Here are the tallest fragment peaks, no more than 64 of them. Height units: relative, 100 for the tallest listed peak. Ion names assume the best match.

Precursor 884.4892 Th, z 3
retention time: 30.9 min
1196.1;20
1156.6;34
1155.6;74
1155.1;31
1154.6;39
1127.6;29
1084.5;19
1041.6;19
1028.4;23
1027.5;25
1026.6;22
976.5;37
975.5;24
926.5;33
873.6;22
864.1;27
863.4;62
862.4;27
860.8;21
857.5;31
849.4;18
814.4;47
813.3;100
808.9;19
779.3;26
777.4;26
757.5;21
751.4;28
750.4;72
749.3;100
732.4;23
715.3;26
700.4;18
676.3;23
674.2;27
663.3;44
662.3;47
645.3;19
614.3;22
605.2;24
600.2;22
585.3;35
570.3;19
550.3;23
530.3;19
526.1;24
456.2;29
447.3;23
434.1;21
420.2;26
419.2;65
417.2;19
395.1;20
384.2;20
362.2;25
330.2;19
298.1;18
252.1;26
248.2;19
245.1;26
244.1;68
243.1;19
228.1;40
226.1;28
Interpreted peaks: 749.3 y(13)++ | 813.3 b(7) or y(15)++ | 1155.6 b(11) | 244.1 y(2) | 863.4 y(16)++ | 585.3 b(5) | 1156.6 b(11) isotope | 926.5 b(8) | 1155.1 b(21)++ | 456.2 b(4) | 1127.6 a(11) or y(21)++ | 226.1 y(2)-H2O or b(2)-NH3 | 1027.5 b(9) | 243.1 b(2) | 1084.5 b(10) | 1041.6 b(19)++
ID: (ac)-AERGELDLTGAKQNTGVWLVKVPK (0.99)
PTMs: acetylation on the N-terminus
Chemical formula: C118H195N33O36
Calculated monoisotopic mass: 2650.4443 Da
Bond coverage: 10 of 23
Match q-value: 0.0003
Protein's organism: Homo sapiens

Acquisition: Derived from Homo sapiens. The digestion used trypsin. Recorded with HCD fragmentation (instrument: LTQ Orbitrap). The fragment scans are low resolution (about ±0.5 m/z).